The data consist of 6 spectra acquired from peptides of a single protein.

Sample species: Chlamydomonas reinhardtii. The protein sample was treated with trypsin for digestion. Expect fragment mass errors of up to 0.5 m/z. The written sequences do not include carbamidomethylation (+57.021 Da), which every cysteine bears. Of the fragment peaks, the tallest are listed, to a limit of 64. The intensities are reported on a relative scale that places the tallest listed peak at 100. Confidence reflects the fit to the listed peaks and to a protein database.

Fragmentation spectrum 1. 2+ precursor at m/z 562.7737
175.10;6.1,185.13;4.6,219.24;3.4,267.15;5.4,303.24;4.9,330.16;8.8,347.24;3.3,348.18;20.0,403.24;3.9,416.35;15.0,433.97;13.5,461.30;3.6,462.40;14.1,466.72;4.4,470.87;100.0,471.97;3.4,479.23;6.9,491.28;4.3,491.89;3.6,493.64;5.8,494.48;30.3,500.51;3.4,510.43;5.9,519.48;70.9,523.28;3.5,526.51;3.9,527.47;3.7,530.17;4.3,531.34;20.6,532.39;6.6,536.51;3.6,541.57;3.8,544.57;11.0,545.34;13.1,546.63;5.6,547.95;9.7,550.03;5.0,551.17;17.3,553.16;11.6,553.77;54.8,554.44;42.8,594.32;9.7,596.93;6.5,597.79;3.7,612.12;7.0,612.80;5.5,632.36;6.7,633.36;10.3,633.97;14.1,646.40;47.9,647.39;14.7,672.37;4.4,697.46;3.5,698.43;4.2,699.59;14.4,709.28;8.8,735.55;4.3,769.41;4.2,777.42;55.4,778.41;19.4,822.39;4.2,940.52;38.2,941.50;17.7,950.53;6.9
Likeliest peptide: SPYMDDLKR - 0.99
Interpreted peaks:
y(1) 175.10
b(2) 185.13
y(2) 303.24
b(3)-H2O 330.16
b(3) 348.18
y(3) 416.35
b(4)-H2O 461.30
y(7)++ 470.87
b(4) 479.23
y(8)++ 519.48
y(4) 531.34
y(4) iso1 532.39
precursor-H2O++ 553.77
b(5) 594.32
y(5) 646.40
y(5) iso1 647.39
b(6) 709.28
y(6) 777.42
y(6) iso1 778.41
b(7) 822.39
y(7) 940.52
y(7) iso1 941.50
b(8) 950.53

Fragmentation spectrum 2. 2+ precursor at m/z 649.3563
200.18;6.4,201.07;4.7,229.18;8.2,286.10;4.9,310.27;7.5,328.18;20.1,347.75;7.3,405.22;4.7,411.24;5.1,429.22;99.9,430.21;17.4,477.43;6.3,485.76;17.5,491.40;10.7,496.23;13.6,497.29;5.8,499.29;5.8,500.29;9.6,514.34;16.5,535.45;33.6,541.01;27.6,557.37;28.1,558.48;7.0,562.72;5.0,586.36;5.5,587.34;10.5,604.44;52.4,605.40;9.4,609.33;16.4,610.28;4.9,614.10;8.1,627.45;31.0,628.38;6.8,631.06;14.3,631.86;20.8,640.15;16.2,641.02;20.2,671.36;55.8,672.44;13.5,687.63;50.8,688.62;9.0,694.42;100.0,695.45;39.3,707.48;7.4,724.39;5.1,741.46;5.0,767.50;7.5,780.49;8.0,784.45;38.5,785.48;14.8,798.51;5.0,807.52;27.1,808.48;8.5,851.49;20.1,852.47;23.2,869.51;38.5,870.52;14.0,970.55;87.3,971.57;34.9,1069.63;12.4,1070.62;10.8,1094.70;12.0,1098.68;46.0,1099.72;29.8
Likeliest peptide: AKQYLPFFQR - 0.99
Interpreted peaks:
b(2) 200.18
b(3)-H2O 310.27
b(3) 328.18
y(5)++ 347.75
y(7)++ 485.76
b(4) 491.40
b(5)-H2O 586.36
b(5)-NH3 587.34
b(5) 604.44
b(5) iso1 605.40
y(9)++ 614.10
y(5) 694.42
y(5) iso1 695.45
y(6) 807.52
y(6) iso1 808.48
y(7) 970.55
y(7) iso1 971.57
y(8) 1098.68
y(8) iso1 1099.72

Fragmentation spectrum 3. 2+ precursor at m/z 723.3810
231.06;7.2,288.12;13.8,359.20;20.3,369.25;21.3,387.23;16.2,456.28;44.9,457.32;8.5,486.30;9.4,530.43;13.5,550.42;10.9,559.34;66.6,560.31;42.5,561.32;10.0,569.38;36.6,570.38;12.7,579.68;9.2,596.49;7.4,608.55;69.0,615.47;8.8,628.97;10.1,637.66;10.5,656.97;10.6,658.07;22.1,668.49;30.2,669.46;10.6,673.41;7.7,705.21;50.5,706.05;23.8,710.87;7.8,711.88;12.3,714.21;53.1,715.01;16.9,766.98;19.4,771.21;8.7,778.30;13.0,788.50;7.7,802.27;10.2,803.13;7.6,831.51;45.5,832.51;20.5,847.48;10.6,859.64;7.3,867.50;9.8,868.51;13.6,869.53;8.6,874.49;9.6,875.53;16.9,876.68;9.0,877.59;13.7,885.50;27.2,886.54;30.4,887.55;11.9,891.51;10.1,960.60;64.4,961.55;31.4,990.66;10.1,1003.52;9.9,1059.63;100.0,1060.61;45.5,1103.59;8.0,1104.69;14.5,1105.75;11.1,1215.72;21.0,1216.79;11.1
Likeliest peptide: MVGVVEYVLSGHR - 0.99
Interpreted peaks:
b(2) 231.06
b(3) 288.12
a(4) 359.20
y(3) or b(4)-H2O 369.25
b(4) 387.23
y(4) 456.28
y(4) iso1 457.32
b(5) 486.30
y(9)++ 530.43
y(5) 569.38
y(5) iso1 570.38
y(11)++ 608.55
b(6) 615.47
y(12)++ 658.07
y(6) 668.49
y(6) iso1 669.46
precursor-H2O++ 714.21
b(7) 778.30
y(7) 831.51
y(7) iso1 832.51
b(8)-H2O 859.64
b(8) 877.59
y(8) 960.60
y(8) iso1 961.55
b(9) 990.66
y(9) 1059.63
y(9) iso1 1060.61
y(11) 1215.72
y(11) iso1 1216.79

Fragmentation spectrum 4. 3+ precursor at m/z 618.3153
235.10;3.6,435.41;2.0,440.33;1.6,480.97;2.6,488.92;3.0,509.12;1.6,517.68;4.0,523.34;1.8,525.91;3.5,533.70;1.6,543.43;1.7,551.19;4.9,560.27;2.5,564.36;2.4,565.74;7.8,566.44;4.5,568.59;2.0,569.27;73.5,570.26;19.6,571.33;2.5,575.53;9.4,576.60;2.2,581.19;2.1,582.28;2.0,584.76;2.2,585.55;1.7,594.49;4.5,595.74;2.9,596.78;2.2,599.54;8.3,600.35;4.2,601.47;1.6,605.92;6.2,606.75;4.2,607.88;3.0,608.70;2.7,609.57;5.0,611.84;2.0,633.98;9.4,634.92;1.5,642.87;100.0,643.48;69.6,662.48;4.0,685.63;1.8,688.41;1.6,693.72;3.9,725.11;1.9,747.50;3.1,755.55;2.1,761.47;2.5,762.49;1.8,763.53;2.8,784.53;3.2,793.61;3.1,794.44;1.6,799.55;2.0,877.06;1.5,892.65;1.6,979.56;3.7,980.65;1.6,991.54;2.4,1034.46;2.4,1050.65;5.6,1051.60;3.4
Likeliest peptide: ERPADPHASEAKEFLR - 0.99
Interpreted peaks:
y(9)++ 525.91
b(5)-H2O 551.19
y(4) 564.36
b(5) 569.27
b(5) iso1 570.26
y(15)+++ 575.53
y(10)++ 594.49
y(11)-H2O++ 633.98
y(11)++ 642.87
y(6) 763.53
y(14)++ 784.53
y(8) 979.56
y(8) iso1 980.65
y(9) 1050.65
y(9) iso1 1051.60

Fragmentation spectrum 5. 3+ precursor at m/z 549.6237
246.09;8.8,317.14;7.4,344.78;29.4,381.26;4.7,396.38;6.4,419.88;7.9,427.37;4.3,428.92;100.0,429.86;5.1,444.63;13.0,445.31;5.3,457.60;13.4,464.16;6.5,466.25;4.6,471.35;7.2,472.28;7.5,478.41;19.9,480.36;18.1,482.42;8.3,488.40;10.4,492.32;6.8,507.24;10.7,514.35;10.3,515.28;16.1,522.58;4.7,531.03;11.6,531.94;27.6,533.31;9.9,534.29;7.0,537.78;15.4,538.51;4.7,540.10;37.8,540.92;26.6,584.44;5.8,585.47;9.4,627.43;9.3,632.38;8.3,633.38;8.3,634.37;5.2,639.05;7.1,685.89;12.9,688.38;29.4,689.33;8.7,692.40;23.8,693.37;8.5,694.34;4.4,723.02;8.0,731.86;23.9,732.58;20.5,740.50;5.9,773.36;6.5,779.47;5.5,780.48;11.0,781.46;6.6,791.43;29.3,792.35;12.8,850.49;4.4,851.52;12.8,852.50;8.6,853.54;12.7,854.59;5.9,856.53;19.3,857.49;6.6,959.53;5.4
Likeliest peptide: AIWTGYVPAPTNQTK - 0.99
Interpreted peaks:
y(6)++ 344.78
b(7)++ 396.38
y(8)++ 428.92
b(8)++ 444.63
y(9)++ 478.41
b(9)++ 480.36
b(12)-H2O++ 627.43
y(12)++ 639.05
y(6) 688.38
y(6) iso1 689.33
b(6) 692.40
b(6) iso1 693.37
y(13)++ 731.86
b(7) 791.43
b(7) iso1 792.35
y(8) 856.53
y(8) iso1 857.49
b(9) 959.53

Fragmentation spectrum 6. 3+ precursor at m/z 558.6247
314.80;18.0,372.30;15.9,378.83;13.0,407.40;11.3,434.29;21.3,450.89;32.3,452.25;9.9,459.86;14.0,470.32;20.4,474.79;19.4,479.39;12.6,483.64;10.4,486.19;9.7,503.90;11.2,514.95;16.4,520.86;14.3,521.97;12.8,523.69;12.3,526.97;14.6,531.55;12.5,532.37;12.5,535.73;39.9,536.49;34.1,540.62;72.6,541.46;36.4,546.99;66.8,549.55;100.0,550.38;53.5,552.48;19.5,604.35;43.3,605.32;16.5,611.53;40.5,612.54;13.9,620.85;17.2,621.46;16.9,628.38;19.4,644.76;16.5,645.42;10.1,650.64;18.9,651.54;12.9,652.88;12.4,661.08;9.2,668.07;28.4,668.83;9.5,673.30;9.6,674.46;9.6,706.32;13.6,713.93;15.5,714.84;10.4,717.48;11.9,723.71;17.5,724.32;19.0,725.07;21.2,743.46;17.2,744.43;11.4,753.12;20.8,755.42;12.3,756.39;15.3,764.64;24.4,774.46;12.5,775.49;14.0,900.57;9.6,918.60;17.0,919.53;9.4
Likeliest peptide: RAEEAAQGSGLGLWTK - 0.99
Interpreted peaks:
b(6)++ 314.80
b(8)++ 407.40
y(3) 434.29
b(9)++ 450.89
y(9)++ 459.86
b(10)++ 479.39
b(4) 486.19
b(11)++ 535.73
y(5) 604.35
y(5) iso1 605.32
b(13)++ 620.85
b(6) 628.38
b(14)++ 713.93
y(6) 717.48
b(7) 756.39
b(15)++ 764.64
y(7) 774.46
y(9) 918.60
y(9) iso1 919.53

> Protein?
Uncharacterized protein (CHLRE_11g477850v5, A0A2K3D8G2).

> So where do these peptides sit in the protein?
SPYMDDLKR (122-130), RAEEAAQGSGLGLWTK (130-145), AIWTGYVPAPTNQTK (381-395), ERPADPHASEAKEFLR (440-455), AKQYLPFFQR (571-580), MVGVVEYVLSGHR (584-596).

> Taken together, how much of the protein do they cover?
In residues: 78 of 1060, or 7%.